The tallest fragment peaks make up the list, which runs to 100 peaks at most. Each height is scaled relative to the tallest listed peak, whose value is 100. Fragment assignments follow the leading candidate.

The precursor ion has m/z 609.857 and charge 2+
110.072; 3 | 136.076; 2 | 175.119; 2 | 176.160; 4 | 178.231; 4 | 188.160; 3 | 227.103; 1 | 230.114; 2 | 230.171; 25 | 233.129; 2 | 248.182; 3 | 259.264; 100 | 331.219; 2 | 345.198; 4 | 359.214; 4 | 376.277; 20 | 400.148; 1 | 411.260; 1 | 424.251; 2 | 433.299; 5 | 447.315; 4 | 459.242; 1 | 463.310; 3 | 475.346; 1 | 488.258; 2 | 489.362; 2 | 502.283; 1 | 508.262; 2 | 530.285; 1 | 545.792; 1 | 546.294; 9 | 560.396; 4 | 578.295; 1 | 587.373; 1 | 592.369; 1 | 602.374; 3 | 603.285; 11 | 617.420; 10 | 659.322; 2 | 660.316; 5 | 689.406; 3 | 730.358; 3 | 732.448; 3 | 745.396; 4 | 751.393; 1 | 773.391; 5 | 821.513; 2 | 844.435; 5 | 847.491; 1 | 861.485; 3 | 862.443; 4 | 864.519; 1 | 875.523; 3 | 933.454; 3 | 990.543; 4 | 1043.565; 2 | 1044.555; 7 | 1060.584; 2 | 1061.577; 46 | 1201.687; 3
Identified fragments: 376.28 is y(1) +K[+229.1629], 489.36 is y(2) +L, 560.40 is y(3) +A, 345.20 is b(1) +[+229.1629]-D, 459.24 is b(2) +N, 659.32 is b(4) +AE, 730.36 is b(5) +A, 502.28 is a(3), 230.17 is intact tag
Ranking:
1) [+229.1629]-DNAEALK[+229.1629] | probable
PTMs: a TMT 6/10/11-plex tag on the N-terminus and a TMT 6/10/11-plex tag on K7
Formula: C47[13C]8H93N11[15N]2O17
Backbone bonds with an ion: 5 of 6
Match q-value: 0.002
Source protein: Formyltetrahydrofolate deformylase (purU, O34990)
Position in protein: 260-266
Taxon: Bacillus subtilis

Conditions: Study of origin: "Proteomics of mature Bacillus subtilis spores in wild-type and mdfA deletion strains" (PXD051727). Species sampled: Bacillus subtilis PY79. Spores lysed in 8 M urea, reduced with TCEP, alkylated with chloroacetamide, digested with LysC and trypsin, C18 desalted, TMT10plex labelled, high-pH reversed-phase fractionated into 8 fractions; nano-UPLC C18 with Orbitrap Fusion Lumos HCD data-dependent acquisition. Sample conditions: strain: PY79; material: mature spores; extract: high pH reversed-phase peptide fraction; fraction: 1. Cleaved with trypsin.